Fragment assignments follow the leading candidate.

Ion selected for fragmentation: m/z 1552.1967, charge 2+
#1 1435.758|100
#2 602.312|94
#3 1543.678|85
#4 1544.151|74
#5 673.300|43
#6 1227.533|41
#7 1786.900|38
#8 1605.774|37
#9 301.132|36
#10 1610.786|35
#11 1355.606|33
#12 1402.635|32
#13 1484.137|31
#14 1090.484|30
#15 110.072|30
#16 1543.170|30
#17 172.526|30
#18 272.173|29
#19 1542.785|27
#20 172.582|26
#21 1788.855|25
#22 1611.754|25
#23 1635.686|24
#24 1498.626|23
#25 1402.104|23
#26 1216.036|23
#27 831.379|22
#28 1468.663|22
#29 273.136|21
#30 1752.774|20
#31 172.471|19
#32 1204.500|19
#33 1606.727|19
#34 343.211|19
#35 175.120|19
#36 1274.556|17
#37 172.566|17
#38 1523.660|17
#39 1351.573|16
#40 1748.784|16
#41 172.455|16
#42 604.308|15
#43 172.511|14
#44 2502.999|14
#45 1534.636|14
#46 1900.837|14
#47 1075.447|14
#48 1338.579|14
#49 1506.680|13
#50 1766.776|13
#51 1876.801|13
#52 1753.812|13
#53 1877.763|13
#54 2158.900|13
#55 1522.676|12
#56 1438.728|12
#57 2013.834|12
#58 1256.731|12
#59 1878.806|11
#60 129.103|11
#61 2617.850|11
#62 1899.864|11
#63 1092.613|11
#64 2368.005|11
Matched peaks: y1 = 175.120, y2 = 272.173, y3 = 343.211, y5 = 602.312, y7 = 831.379, y9 = 1090.484, y10 = 1227.533, y11 = 1355.606, y12 = 1468.663, y14 = 1752.774, y15 = 1899.864, y19++ = 1216.036, y22++ = 1402.104, b2 = 301.132, b5 = 673.300, b8 = 1075.447, b9 = 1204.500, b10 = 1351.573, b11 = 1498.626, b12 = 1635.686, b13 = 1748.784, b14 = 1876.801, y11-NH3 = 1338.579, a2 = 273.136, precursor-H2O++ = 1543.170, precursor-NH3++ = 1543.678, H immonium = 110.072
Proposed peptides:
1) HYKEDC[Carbamidomethyl]IEEFFHLQHC[Carbamidomethyl]VNDC[Carbamidomethyl]VAPR [99%]
Mods: carbamidomethylation on C6, carbamidomethylation on C16 and carbamidomethylation on C20; Elemental formula: C134H195N39O41S3; Calculated monoisotopic mass: 3102.3535 Da; Precursor mass error: +8.2 ppm; Matched intensity: 48%; Bond coverage: 15 of 23; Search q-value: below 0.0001; Taxon: Candida albicans; Stretches of unproven order: H1-Y2, K3-D5, C6-E8, C16-V17, N18-D19, C20-V21

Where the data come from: Sample origin: Candida albicans. Sample details: material: isolated mitochondria; extract: FASP trypsin digest. Proteins were cut into peptides with trypsin. Fragmentation: HCD; instrument: LTQ Orbitrap Elite.